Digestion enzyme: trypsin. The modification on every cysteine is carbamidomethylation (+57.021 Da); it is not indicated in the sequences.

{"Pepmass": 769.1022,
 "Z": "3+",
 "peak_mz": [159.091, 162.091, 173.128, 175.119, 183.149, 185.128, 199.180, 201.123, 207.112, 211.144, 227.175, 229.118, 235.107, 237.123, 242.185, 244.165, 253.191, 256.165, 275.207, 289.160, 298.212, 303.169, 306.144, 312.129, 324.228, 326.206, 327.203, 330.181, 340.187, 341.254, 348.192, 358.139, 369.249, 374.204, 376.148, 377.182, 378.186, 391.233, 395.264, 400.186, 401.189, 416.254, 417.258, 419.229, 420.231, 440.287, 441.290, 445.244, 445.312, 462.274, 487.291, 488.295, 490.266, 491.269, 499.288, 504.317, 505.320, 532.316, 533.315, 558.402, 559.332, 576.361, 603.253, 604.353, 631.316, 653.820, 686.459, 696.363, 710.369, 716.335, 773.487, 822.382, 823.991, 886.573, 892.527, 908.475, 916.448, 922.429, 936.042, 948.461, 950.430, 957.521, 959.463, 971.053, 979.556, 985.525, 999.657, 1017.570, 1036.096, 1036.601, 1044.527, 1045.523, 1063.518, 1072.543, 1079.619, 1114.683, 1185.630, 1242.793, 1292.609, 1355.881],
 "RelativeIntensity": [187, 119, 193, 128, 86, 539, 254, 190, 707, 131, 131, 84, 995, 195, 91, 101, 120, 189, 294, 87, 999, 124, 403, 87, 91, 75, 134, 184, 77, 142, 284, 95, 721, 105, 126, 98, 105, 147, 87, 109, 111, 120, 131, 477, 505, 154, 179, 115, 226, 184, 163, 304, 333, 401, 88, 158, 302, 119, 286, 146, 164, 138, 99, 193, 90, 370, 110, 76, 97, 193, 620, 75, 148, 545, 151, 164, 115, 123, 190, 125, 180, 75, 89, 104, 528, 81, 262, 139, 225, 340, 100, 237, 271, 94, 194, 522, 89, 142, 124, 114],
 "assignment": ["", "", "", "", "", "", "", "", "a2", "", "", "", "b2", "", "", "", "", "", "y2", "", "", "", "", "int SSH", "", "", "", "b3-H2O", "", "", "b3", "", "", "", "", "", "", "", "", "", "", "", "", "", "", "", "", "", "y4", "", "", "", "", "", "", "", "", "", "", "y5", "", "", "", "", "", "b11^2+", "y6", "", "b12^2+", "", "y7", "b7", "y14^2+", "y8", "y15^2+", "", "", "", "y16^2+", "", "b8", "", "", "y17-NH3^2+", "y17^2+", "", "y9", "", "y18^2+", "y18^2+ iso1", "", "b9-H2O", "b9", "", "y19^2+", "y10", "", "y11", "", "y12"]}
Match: FSISSHYQLKDILSQLGIKK (prob. 0.99)
Modifications: none
Error: +0.3 ppm
Bonds covered: 17 of 19
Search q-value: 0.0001
Observed mass: 2304.285 Da